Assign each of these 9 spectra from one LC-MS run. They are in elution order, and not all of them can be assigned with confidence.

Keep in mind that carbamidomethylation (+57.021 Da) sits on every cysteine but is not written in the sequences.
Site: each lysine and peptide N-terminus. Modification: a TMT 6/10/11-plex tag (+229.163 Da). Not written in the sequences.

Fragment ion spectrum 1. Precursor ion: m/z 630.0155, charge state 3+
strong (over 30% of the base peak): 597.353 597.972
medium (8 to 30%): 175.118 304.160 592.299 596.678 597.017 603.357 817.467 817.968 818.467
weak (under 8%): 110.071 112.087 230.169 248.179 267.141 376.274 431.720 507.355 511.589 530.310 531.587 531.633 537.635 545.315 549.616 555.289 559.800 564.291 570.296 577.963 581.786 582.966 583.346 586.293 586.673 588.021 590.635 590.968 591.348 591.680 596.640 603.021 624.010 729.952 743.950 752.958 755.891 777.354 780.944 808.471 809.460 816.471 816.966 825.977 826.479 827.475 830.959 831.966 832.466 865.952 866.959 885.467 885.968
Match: KKS(+79.97)VNMEER
Certainty: 0.90
Also possible: nothing close
Order not shown by the fragments: K1-S3, V4-E7
Assignments: 175.118: y1, 304.160: y2, 777.354: y6, 507.355: b3-H3PO4++, 743.950: b7-H3PO4++, 808.471: b8-H3PO4++, 597.353: precursor-H3PO4+++, 624.010: precursor-H2O+++, 112.087: Imm-R-NH3, 230.169: cleaved tag

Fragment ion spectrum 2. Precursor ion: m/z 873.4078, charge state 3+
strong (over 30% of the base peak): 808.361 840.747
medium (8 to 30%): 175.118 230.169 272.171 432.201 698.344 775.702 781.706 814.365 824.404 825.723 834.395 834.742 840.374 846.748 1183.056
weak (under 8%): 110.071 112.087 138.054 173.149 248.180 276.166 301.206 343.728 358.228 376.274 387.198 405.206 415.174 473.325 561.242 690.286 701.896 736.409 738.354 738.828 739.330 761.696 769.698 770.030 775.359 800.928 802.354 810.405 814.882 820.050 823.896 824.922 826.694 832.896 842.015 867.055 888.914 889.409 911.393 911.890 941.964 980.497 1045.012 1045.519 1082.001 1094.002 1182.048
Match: QTEEQTVKS(+79.97)ETEEEPCR
Certainty: 0.95
Also possible: nothing close
Order not shown by the fragments: T2-K8, S9-E12, P15-C16
Assignments: 175.118: y1, 432.201: y3, 561.242: y4, 690.286: y5, 358.228: b1, 701.896: b8++, 1094.002: b14++, 415.174: y3-NH3, 738.354: y10-H3PO4++, 1082.001: y16-H3PO4++, 736.409: b9-H3PO4++, 800.928: b10-H3PO4++, 980.497: b13-H3PO4++, 1045.012: b14-H3PO4++, 840.747: precursor-H3PO4+++, 112.087: Imm-R-NH3, 230.169: cleaved tag, 1045.519: b14-H3PO4++ isotope

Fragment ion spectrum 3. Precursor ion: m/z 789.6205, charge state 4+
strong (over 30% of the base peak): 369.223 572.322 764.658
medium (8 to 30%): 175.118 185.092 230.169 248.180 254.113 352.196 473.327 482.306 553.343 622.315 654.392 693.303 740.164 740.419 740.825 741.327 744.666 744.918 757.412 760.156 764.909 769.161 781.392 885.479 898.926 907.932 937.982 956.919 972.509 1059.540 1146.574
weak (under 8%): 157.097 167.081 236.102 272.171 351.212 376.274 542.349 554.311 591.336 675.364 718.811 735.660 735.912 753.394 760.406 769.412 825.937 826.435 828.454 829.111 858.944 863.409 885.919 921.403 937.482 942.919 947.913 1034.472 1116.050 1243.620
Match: TATS(+79.97)PPTS(+79.97)PRPGSGTGAPSSSGSSTAIPPR
Certainty: 0.75
Also possible: TATS(+79.97)PPT(+79.97)SPRPGSGTGAPSSSGSSTAIPPR (prob. 0.05); TAT(+79.97)SPPTS(+79.97)PRPGSGTGAPSSSGSSTAIPPR (prob. 0.05); T(+79.97)ATSPPTS(+79.97)PRPGSGTGAPSSSGSSTAIPPR (prob. 0.05)
These differ only in where the modification sits.
Assignments for the leading candidate: 175.118: y1, 272.171: y2, 369.223: y3, 482.306: y4, 553.343: y5, 654.392: y6, 828.454: y8, 885.479: y9, 972.509: y10, 1059.540: y11, 1146.574: y12, 1243.620: y13, 622.315: y13++, 693.303: b10++, 921.403: b16++, 956.919: b17++, 351.212: y3-H2O, 352.196: y3-NH3, 572.322: b4-H3PO4, 1034.472: b8-H3PO4, 907.932: b17-H3PO4++, 947.913: b17-H2O++, 157.097: internal PS-CO, 167.081: internal PS-H2O, 185.092: internal PS, 230.169: cleaved tag

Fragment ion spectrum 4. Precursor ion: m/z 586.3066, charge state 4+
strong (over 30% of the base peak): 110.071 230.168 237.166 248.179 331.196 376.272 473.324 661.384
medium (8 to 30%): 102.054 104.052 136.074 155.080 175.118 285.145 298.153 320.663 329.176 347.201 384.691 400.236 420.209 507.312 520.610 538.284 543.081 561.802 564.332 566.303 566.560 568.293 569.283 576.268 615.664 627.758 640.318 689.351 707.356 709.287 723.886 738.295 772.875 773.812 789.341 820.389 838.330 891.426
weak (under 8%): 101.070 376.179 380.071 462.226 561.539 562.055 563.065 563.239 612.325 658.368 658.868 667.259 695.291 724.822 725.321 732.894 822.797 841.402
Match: TS(+79.97)PNKSPYMHPGMK
Certainty: 0.70
Also possible: T(+79.97)SPNKSPYMHPGMK (prob. 0.15); TSPNKS(+79.97)PYMHPGMK (prob. 0.10)
These differ only in where the modification sits.
Assignments for the leading candidate: 376.272: y1, 507.312: y2, 564.332: y3, 661.384: y4, 331.196: y4++, 615.664: y12+++, 707.356: b8++, 772.875: b9++, 841.402: b10++, 400.236: b2-H3PO4, 568.293: b6-H2O++, 658.368: b8-H3PO4++, 723.886: b9-H3PO4++, 561.802: precursor-H3PO4++++, 104.052: Imm-M, 110.071: Imm-H, 136.074: Imm-Y, 230.168: cleaved tag, 562.055: precursor-H3PO4++++ isotope, 658.868: b8-H3PO4++ isotope

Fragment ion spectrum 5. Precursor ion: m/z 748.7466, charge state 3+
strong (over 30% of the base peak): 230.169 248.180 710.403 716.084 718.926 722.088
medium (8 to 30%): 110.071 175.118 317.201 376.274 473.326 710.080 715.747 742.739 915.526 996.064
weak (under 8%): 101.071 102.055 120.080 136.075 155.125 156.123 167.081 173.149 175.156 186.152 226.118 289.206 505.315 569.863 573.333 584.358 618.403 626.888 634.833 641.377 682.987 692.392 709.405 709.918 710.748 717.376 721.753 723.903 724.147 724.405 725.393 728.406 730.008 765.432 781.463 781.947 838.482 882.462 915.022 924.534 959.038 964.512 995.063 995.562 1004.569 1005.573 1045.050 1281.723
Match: SPGLGS(+79.97)PSNKYIEK
Certainty: 0.95
Also possible: nothing close
Order not shown by the fragments: P2-L4, P7-S8
Assignments: 376.274: y1, 505.315: y2, 618.403: y3, 781.463: y4, 569.863: y5++, 626.888: y6++, 718.926: y8++, 964.512: y13++, 317.201: b1, 584.358: b4, 641.377: b5, 709.918: y8-H2O++, 781.947: y10-H3PO4++, 838.482: y11-H3PO4++, 915.526: y13-H3PO4++, 710.403: b6-H3PO4, 289.206: a1, 716.084: precursor-H3PO4+++, 742.739: precursor-H2O+++, 102.055: Imm-E, 136.075: Imm-Y, 230.169: cleaved tag

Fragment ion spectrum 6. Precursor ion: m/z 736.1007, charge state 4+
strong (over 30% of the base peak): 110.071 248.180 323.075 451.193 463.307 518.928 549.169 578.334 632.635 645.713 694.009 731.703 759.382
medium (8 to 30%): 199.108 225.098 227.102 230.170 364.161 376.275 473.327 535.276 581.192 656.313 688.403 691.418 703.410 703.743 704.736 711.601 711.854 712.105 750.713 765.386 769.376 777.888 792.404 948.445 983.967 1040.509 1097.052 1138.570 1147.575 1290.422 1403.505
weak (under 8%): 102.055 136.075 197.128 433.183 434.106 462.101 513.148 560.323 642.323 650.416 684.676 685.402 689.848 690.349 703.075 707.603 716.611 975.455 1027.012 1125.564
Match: ERPENVDVDRDPEDALLTVPEHS(+79.97)
Certainty: 0.90
Also possible: nothing close
Order not shown by the fragments: E1-D7, V8-D9, R10-D11, P12-D14, P20-E21, H22-S23
Assignments: 323.075: y2, 549.169: y4, 975.455: y8, 535.276: b7++, 642.323: b9++, 777.888: b11++, 518.928: b11+++, 948.445: b14++, 632.635: b14+++, 983.967: b15++, 656.313: b15+++, 1040.509: b16++, 694.009: b16+++, 1097.052: b17++, 731.703: b17+++, 1147.575: b18++, 765.386: b18+++, 225.098: y2-H3PO4, 434.106: y3-H2O, 451.193: y4-H3PO4, 711.854: b10-NH3++, 769.376: b11-NH3++, 1138.570: b18-H2O++, 711.601: precursor-H3PO4++++, 197.128: internal VP, 199.108: internal PE-CO, 227.102: internal PE, 364.161: internal PEH, 102.055: Imm-E, 110.071: Imm-H, 230.170: cleaved tag

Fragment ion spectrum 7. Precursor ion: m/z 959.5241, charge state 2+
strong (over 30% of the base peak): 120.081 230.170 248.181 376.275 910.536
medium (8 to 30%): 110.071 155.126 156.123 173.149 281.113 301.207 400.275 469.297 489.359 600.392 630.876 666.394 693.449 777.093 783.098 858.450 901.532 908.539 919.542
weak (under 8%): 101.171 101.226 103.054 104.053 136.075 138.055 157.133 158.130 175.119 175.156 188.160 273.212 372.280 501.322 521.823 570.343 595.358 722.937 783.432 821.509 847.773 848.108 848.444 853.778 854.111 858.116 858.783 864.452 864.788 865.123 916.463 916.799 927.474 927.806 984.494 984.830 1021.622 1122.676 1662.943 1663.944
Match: AVS(+79.97)TQTLSGAGFLK
Certainty: 0.95
Also possible: nothing close
Order not shown by the fragments: S3-Q5, G9-A10, G11-F12
Assignments: 376.275: y1, 489.359: y2, 693.449: y4, 821.509: y6, 908.539: y7, 1021.622: y8, 1122.676: y9, 301.207: b1, 400.275: b2, 469.297: b3-H3PO4, 570.343: b4-H3PO4, 273.212: a1, 372.280: a2, 910.536: precursor-H3PO4++, 120.081: Imm-F, 230.170: cleaved tag

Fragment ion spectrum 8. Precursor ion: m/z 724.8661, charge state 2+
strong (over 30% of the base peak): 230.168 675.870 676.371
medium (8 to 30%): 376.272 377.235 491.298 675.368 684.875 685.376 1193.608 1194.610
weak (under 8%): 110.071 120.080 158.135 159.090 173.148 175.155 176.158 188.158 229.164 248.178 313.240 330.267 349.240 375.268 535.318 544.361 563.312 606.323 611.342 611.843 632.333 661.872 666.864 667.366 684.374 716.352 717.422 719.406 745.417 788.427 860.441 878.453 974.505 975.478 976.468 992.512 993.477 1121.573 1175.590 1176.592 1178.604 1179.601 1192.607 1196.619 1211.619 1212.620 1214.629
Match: FWS(+79.97)IDDK
Certainty: 0.99
Also possible: nothing close
Order not shown by the fragments: none
Assignments: 376.272: y1, 491.298: y2, 606.323: y3, 719.406: y4, 377.235: b1, 563.312: b2, 788.427: y5-H3PO4, 974.505: y6-H3PO4, 632.333: b3-H3PO4, 745.417: b4-H3PO4, 860.441: b5-H3PO4, 349.240: a1, 535.318: a2, 675.870: precursor-H3PO4++, 120.080: Imm-F, 159.090: Imm-W, 230.168: cleaved tag, 676.371: precursor-H3PO4++ isotope

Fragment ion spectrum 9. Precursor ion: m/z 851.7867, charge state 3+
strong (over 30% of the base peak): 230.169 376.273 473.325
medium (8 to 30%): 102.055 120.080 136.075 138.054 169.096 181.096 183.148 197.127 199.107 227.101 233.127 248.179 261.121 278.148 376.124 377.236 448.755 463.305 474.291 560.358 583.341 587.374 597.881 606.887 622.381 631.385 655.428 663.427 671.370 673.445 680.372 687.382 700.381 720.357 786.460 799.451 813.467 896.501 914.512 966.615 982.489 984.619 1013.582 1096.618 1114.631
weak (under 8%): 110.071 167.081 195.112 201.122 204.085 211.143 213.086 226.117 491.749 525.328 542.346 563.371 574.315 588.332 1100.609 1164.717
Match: FPPEITVTPPT(+79.97)PT(+79.97)LLSPK
Certainty: 0.60
Also possible: FPPEITVT(+79.97)PPT(+79.97)PTLLSPK (prob. 0.35)
These differ only in where the modification sits.
Assignments for the leading candidate: 376.273: y1, 473.325: y2, 560.358: y3, 673.445: y4, 720.357: y10++, 377.236: b1, 474.291: b2, 700.381: b4, 813.467: b5, 914.512: b6, 1013.582: b7, 1114.631: b8, 542.346: y3-H2O, 655.428: y4-H2O, 966.615: y7-H3PO4, 574.315: y8-H3PO4++, 671.370: y10-H3PO4++, 896.501: b6-H2O, 1096.618: b8-H2O, 181.096: internal TP-H2O, 195.112: internal PP, 199.107: internal TP, 201.122: internal TV, 227.101: internal PE, 376.124: internal PPT(+79.97), 102.055: Imm-E, 120.080: Imm-F, 230.169: cleaved tag

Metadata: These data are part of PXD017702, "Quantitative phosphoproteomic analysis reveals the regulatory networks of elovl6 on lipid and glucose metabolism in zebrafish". The sample was prepared from Danio rerio. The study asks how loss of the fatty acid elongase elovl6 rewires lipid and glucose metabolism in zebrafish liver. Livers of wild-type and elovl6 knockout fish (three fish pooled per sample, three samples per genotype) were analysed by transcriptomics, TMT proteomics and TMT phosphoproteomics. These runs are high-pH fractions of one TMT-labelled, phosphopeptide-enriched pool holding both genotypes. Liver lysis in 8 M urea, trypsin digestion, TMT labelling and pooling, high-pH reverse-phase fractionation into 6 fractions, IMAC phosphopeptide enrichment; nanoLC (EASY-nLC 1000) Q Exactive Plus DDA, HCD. Sample conditions: material: liver; extract: IMAC phosphopeptide enrichment; tmt mix: wild type and elovl6 knockout livers. For digestion, trypsin was used. Fragmentation: HCD; instrument: Q Exactive Plus.